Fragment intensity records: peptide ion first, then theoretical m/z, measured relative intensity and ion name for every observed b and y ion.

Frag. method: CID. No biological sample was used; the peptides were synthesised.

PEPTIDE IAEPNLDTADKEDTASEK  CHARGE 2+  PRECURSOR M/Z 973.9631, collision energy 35
276.155	1	y2
314.171	1	b3
363.187	6	y3
411.224	1	b4
434.225	2	y4
525.267	2	b5
535.272	16	y5
547.254	1	y10++
597.778	1	y11++
638.351	6	b6
649.317	1	b12++
650.299	7	y6
655.291	1	y12++
711.833	4	y13++
753.378	6	b7
757.354	1	b14++
768.855	2	y14++
779.342	5	y7
817.381	100	y15++
836.389	1	b16++
854.425	4	b8
881.903	16	y16++
900.910	4	b17++
907.437	14	y8
917.421	7	y17++
925.463	4	b9
1022.464	7	y9
1040.490	6	b10
1093.501	8	y10
1168.584	1	b11
1194.548	20	y11
1297.627	2	b12
1309.575	16	y12
1412.654	12	b13
1422.659	3	y13
1513.702	2	b14
1536.702	2	y14
1584.739	2	b15
1633.755	5	y15
1671.771	1	b16
1762.798	1	y16
1800.813	1	b17
1833.835	1	y17

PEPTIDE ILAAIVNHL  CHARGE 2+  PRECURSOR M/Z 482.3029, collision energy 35
227.175	37	b2
269.161	9	y2
298.182	16	y5++
298.213	16	b3
369.219	37	y7++
369.250	37	b4
383.204	13	y3
416.756	17	b8++
425.761	2	y8++
482.272	1	y4
482.334	1	b5
581.402	8	b6
595.356	29	y5
666.393	23	y6
695.445	1	b7
737.430	100	y7
832.504	3	b8
850.515	4	y8

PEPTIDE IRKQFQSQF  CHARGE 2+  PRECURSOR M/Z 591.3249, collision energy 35
166.086	1	y1
263.677	1	b4++
270.192	16	b2
294.145	6	y2
337.211	2	b5++
381.177	12	y3
398.287	16	b3
401.240	7	b6++
444.756	13	b7++
456.732	5	y7++
508.785	100	b8++
509.235	100	y4
526.346	33	b4
534.783	8	y8++
656.304	10	y5
673.414	32	b5
784.362	13	y6
801.473	77	b6
888.505	21	b7
912.457	15	y7
1016.564	3	b8
1068.558	1	y8

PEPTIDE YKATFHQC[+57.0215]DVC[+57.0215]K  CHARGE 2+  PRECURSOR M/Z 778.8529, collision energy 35
292.166	26	b2
307.143	37	y2
363.203	12	b3
405.168	1	y6++
406.212	48	y3
438.722	1	b7++
464.250	8	b4
473.697	10	y7++
518.737	3	b8++
521.239	12	y4
547.231	7	y8++
576.251	6	b9++
597.755	7	y9++
611.319	37	b5
625.785	16	b10++
633.274	100	y10++
681.269	37	y5
697.321	29	y11++
705.800	74	b11++
748.378	66	b6
809.328	44	y6
876.436	28	b7
946.387	99	y7
1036.467	13	b8
1093.455	50	y8
1151.494	82	b9
1194.503	66	y9
1250.562	58	b10
1265.540	73	y10
1393.635	2	y11
1410.593	10	b11

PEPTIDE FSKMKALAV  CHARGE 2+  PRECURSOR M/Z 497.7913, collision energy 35
189.123	4	y2
235.108	6	b2
251.173	47	y5++
302.207	3	y3
311.673	1	b5++
347.191	2	b6++
363.203	2	b3
373.245	3	y4
403.733	21	b7++
424.257	10	y8++
439.252	100	b8++
501.340	1	y5
622.338	1	b5
693.375	3	b6
760.475	2	y7
806.459	9	b7
847.507	3	y8
877.496	13	b8

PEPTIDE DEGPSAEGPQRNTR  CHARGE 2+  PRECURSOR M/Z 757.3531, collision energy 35
245.077	1	b2
276.167	1	y2
302.098	1	b3
390.210	1	y3
399.151	1	b4
414.725	12	y7++
479.247	1	y8++
486.183	1	b5
514.765	1	y9++
546.311	1	y4
557.220	1	b6
558.281	1	y10++
562.752	1	b11++
606.808	2	y11++
619.773	1	b12++
635.318	50	y12++
670.297	1	b13++
674.369	1	y5
686.263	2	b7
699.840	100	y13++
743.284	1	b8
771.422	1	y6
828.443	10	y7
957.486	1	y8
968.396	1	b10
1028.523	1	y9
1115.555	1	y10
1124.497	1	b11
1212.608	1	y11
1238.540	1	b12
1269.629	1	y12
1339.587	1	b13

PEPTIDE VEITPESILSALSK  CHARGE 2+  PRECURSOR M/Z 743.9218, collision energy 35
229.118	8	b2
234.145	2	y2
342.202	6	b3
347.229	6	y3
366.237	1	y7++
418.266	6	y4
443.250	22	b4
474.274	1	y9++
505.298	8	y5
522.800	21	y10++
540.303	2	b5
573.324	9	y11++
618.382	9	y6
669.345	15	b6
694.388	2	y13++
731.466	5	y7
756.377	3	b7
818.498	4	y8
869.461	5	b8
947.541	2	y9
982.546	10	b9
1044.594	100	y10
1069.578	4	b10
1140.615	8	b11
1145.641	25	y11
1253.699	4	b12
1258.725	15	y12
1340.731	2	b13
1387.768	1	y13

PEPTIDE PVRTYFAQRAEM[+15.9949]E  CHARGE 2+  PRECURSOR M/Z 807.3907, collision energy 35
295.096	2	y2
353.230	7	b3
418.227	1	b7++
424.138	1	y3
454.277	2	b4
482.256	1	b8++
495.176	1	y4
499.224	1	y8++
560.307	22	b9++
595.825	8	b10++
617.341	8	b5
631.280	1	y10++
660.346	100	b11++
709.330	6	y11++
733.864	16	b12++
758.864	5	y12++
764.409	12	b6
779.335	4	y6
835.446	7	b7
850.372	6	y7
963.505	11	b8
997.441	6	y8
1119.606	1	b9
1160.504	5	y9
1190.643	1	b10
1261.552	11	y10
1319.686	1	b11
1417.653	1	y11
1466.721	1	b12

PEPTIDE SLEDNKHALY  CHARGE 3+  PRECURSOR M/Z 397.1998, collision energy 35
182.081	3	y1
201.123	10	b2
295.165	1	y2
316.182	1	y5++
330.166	1	b3
344.169	1	b6++
366.202	1	y3
373.203	4	y6++
412.698	1	b7++
430.717	3	y7++
445.193	1	b4
448.217	1	b8++
495.238	100	y8++
503.261	1	y4
504.759	5	b9++
551.780	6	y9++
559.236	1	b5
631.356	1	y5
745.399	1	y6
860.426	1	y7